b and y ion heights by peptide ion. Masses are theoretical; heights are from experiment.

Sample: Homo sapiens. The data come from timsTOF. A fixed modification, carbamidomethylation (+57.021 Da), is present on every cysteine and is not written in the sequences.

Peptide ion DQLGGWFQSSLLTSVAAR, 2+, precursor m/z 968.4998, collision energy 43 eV
244.093	47% <b2>
246.156	34% <y2>
317.193	42% <y3>
357.177	26% <b3>
414.198	90% <b4>
416.262	26% <y4>
471.220	45% <b5>
503.294	19% <y5>
604.341	100% <y6>
657.299	65% <b6>
717.425	42% <y7>
804.367	22% <b7>
830.509	45% <y8>
917.541	42% <y9>
932.426	19% <b8>
1004.573	71% <y10>
1019.458	13% <b9>
1106.490	10% <b10>
1132.632	65% <y11>
1219.574	11% <b11>
1279.700	56% <y12>
1332.658	16% <b12>
1433.706	23% <b13>
1465.780	10% <y13>
1522.801	14% <y14>
1579.823	10% <y15>
1690.844	8% <b16>

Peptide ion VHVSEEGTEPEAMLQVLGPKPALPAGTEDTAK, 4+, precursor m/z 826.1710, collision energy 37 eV
319.198	34% <y3>
434.225	26% <y4>
445.217	100% <y9²⁺>
484.720	52% <b9²⁺>
552.278	59% <b5>
563.267	19% <y5>
597.767	39% <b11²⁺>
681.320	23% <b6>
698.378	15% <y14²⁺>
698.806	23% <b13²⁺>
721.336	51% <y7>
726.888	50% <y15²⁺>
738.342	53% <b7>
755.348	53% <b14²⁺>
783.430	21% <y16²⁺>
832.965	33% <y17²⁺>
839.389	73% <b8>
868.912	32% <b16²⁺>
889.426	32% <y9>
896.994	32% <y18²⁺>
925.454	40% <b17²⁺>
953.536	38% <y19²⁺>
968.432	29% <b9>
1054.575	16% <y21²⁺>
1150.583	32% <b22²⁺>
1167.622	24% <y23²⁺>
1170.600	18% <y12>
1207.125	38% <b23²⁺>
1265.564	19% <b12>
1396.605	16% <b13>

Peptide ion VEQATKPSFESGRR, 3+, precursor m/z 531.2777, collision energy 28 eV
229.118	32% <b2>
302.662	33% <y5²⁺>
357.177	14% <b3>
419.712	32% <y7²⁺>
428.214	25% <b4>
468.238	51% <y8²⁺>
475.274	17% <y4>
529.262	17% <b5>
532.286	45% <y9²⁺>
582.810	32% <y10²⁺>
604.316	31% <y5>
618.328	100% <y11²⁺>
682.357	94% <y12²⁺>
709.357	27% <b13²⁺>
746.879	64% <y13²⁺>
751.385	35% <y6>
838.417	16% <y7>
935.469	32% <y8>
1164.612	9% <y10>

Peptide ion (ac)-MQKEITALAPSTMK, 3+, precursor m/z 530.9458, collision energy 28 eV
282.147	24% <y5²⁺>
317.665	26% <y6²⁺>
379.201	20% <y3>
466.233	8% <y4>
479.257	12% <b8²⁺>
563.286	100% <y5>
563.302	22% <b10²⁺>
581.313	27% <y11²⁺>
634.323	52% <y6>
657.342	16% <b12²⁺>
672.339	11% <b5>
747.407	12% <y7>
773.386	10% <b6>
818.444	19% <y8>
844.423	26% <b7>
919.492	21% <y9>
957.507	16% <b8>
1028.545	11% <b9>
1032.576	13% <y10>

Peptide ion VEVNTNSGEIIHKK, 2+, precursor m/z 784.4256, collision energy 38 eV
229.118	100% <b2>
275.208	48% <y2>
328.187	79% <b3>
412.267	80% <y3>
525.351	65% <y4>
543.277	35% <b5>
824.499	34% <y7>
911.531	37% <y8>
1025.574	67% <y9>
1043.500	41% <b10>
1126.621	34% <y10>
1156.584	48% <b11>
1240.664	24% <y11>
1339.733	31% <y12>

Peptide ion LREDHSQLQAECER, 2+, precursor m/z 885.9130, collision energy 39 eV
464.192	81% <y3>
514.262	65% <b4>
792.331	58% <y6>
979.496	100% <b8>
1120.505	76% <y9>
1257.564	52% <y10>
1372.591	76% <y11>
1501.634	41% <y12>

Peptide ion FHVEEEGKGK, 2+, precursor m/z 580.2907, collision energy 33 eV
204.134	2% <y2>
285.135	56% <b2>
332.229	3% <y3>
384.203	26% <b3>
389.251	11% <y4>
513.246	6% <b4>
518.293	7% <y5>
642.288	5% <b5>
647.336	13% <y6>
771.331	8% <b6>
776.378	52% <y7>
828.352	2% <b7>
875.447	100% <y8>
956.447	6% <b8>
1012.506	2% <y9>
1013.469	5% <b9>

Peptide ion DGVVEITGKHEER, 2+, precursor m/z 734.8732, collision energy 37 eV
272.124	100% <b3>
433.204	24% <y3>
500.235	82% <b5>
570.263	67% <y4>
613.319	29% <b6>
698.358	29% <y5>
714.367	25% <b7>
755.379	22% <y6>
856.427	34% <y7>
969.511	63% <y8>
1098.554	40% <y9>
1165.585	35% <b11>
1197.622	39% <y10>